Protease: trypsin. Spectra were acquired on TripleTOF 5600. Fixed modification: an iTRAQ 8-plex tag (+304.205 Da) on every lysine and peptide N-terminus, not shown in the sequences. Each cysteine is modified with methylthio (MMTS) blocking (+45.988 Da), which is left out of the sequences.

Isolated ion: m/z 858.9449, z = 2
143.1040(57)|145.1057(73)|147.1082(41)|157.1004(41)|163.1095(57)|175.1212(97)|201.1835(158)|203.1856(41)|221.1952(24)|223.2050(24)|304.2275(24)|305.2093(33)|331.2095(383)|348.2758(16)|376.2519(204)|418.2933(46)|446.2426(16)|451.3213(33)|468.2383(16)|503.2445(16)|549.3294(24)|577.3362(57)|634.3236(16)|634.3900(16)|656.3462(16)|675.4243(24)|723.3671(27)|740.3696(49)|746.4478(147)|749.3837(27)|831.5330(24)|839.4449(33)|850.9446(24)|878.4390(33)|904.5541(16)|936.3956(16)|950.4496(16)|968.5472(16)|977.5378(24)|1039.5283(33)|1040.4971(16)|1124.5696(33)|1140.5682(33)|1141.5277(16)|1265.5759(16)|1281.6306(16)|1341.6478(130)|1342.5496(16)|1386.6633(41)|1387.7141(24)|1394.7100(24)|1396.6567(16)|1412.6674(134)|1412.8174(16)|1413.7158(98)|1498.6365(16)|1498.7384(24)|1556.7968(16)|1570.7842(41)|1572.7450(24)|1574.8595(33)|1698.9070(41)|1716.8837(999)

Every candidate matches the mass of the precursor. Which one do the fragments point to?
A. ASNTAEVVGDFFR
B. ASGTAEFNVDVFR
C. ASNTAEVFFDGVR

C

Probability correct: 0.99
Peak assignments: 175.12 (y1); 331.21 (y3); 376.25 (b1); 446.24 (y4); 549.33 (a3); 577.34 (b3); 740.37 (y6); 839.44 (y7); 878.44 (b6); 977.54 (b7); 1039.53 (y9); 1124.57 (b8); 1140.57 (y10); 1341.65 (y12); 1386.66 (b10); 1716.88 (precursor)